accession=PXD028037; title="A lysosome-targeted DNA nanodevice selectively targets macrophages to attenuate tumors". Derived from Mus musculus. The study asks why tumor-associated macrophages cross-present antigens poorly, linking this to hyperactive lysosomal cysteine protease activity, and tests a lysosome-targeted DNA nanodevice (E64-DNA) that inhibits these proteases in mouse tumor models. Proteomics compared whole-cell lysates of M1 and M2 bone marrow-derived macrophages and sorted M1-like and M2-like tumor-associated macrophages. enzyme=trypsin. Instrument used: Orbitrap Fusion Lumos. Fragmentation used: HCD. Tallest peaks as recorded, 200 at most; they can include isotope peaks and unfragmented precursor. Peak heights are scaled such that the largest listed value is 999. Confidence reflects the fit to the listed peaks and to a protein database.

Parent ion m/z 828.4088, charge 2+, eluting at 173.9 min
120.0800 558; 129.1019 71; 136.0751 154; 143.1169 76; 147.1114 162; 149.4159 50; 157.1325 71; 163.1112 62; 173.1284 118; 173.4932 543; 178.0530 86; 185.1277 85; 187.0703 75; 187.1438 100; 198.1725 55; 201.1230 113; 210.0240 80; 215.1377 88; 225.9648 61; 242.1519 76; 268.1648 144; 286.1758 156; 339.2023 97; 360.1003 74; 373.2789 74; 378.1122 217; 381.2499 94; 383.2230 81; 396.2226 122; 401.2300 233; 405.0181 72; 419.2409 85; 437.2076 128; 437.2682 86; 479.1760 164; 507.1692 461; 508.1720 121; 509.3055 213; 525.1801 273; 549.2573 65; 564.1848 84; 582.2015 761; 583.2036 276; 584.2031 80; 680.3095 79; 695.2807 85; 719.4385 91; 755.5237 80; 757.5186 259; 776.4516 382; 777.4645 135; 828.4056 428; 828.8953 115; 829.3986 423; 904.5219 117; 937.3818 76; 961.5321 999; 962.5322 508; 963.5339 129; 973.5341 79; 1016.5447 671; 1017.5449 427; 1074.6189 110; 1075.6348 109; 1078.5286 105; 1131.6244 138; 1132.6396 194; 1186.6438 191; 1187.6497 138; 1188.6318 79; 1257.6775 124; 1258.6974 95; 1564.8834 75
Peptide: C(+39.99)FSFGIGQGASTSLIK
Confidence: likely
What each peak is: imm F (120.0800), y1-H2O (129.1019), y1 (147.1114), SL-CO internal (173.1284), SL internal (201.1230), b3-H2O (360.1003), y3 (373.2789), b3 (378.1122), b4-H2O (507.1692), b4-H2O 13C (508.1720), b4 (525.1801), b5-H2O (564.1848), b5 (582.2015), b5 13C (583.2036), b5 13C2 (584.2031), b6 (695.2807), y7 (719.4385), y8 (776.4516), precursor^2+ (828.4056), y9 (904.5219), b9 (937.3818), y10 (961.5321), y10 13C (962.5322), y10 13C2 (963.5339), y11 (1074.6189), y12 (1131.6244)